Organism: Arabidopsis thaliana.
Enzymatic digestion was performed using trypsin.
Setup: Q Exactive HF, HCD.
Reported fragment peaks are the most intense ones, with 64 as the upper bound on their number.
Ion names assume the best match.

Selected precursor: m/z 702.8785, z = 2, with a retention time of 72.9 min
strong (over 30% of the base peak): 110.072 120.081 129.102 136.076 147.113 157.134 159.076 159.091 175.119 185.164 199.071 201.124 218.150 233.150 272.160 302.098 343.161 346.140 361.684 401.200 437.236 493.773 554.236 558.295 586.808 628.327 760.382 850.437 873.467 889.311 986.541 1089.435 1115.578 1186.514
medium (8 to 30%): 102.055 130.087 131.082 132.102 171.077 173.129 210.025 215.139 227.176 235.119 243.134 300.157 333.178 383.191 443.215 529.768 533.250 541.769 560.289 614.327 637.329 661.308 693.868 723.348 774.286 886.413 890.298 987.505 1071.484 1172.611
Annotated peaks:
102.055  imm E
110.072  imm H
132.102  y1
157.134  a2
215.139  y2-H2O
233.150  y2
272.160  b3
300.157  LEG internal
401.200  y4-H2O
437.236  b8++
493.773  b9++
558.295  b10++
586.808  b11++
628.327  b12-H2O++
637.329  b12++
661.308  b6
693.868  precursor-H2O++
760.382  b7
873.467  b8
986.541  b9
1115.578  b10
1172.611  b11
Top candidate: ALSDHHVLLEGTL (0.60) / ALSDHHVILEGTL (0.35)
Neutral mass: 1403.742 Da